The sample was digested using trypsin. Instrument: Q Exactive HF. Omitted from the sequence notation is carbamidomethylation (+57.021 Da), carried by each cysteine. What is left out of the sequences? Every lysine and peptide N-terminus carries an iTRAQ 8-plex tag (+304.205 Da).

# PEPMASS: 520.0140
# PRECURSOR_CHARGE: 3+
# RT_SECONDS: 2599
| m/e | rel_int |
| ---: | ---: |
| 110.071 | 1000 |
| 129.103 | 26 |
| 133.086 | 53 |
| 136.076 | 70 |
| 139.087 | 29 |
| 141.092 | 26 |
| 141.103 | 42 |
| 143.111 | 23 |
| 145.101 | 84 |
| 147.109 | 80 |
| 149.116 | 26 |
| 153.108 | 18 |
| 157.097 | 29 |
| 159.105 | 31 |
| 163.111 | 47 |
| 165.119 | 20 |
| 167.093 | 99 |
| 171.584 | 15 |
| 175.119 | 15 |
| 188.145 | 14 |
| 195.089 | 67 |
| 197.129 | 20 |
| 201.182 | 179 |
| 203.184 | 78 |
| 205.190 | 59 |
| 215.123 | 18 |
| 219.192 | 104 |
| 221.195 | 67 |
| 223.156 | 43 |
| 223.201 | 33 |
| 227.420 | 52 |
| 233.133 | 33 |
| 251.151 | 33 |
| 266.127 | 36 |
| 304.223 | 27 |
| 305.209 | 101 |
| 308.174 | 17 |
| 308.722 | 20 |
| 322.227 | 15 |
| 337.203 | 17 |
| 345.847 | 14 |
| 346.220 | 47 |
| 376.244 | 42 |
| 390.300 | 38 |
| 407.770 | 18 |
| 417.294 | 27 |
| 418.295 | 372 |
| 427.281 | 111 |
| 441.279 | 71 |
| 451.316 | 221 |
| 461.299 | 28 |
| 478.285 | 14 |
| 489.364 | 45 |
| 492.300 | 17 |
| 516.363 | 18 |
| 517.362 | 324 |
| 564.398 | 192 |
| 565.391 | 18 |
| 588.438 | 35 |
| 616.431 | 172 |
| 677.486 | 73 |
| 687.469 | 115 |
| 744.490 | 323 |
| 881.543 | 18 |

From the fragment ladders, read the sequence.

The precursor appears at m/z 520.0140 with charge 3+; its neutral mass is 1557.020 Da.

y fragments, read from the C-terminus, starting with one water and one proton (19.018):
y1 451.316: +432.298 = K(+304.21)
y2 564.398: +113.082 = L/I
y3 677.486: +113.088 = L/I
Subtracting the last y ion from MH+: 880.54 = a stretch that the mass alone does not identify

Beginning at a proton (1.007), read the b ions from the N-terminus:
b1 418.295: +417.288 = L/I with the terminal +304.21
b2 517.362: +99.067 = V
b3 616.431: +99.069 = V
b4 687.469: +71.038 = A
b5 744.490: +57.021 = G
b6 881.543: +137.053 = H
MH+ - H2O - last b ion: 658.47 = a stretch that the mass alone does not identify

The matching sequence is LVVAGHLLK, which has a calculated mass of 1557.023 Da. The masses do not tell L from I, so that choice is not read from the ladders.

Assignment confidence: 0.99
Annotation: {"110.071": "H immonium", "418.295": "b1", "517.362": "b2", "744.490": "b5", "451.316": "y1", "564.398": "y2", "616.431": "b3", "687.469": "b4", "305.209": "intact tag", "167.093": "internal-GH-CO", "677.486": "y3", "441.279": "b6++", "195.089": "internal-GH", "489.364": "a2", "223.156": "internal-HL-CO", "390.300": "a1", "588.438": "a3", "251.151": "internal-HL", "881.543": "b6", "407.770": "y4++"}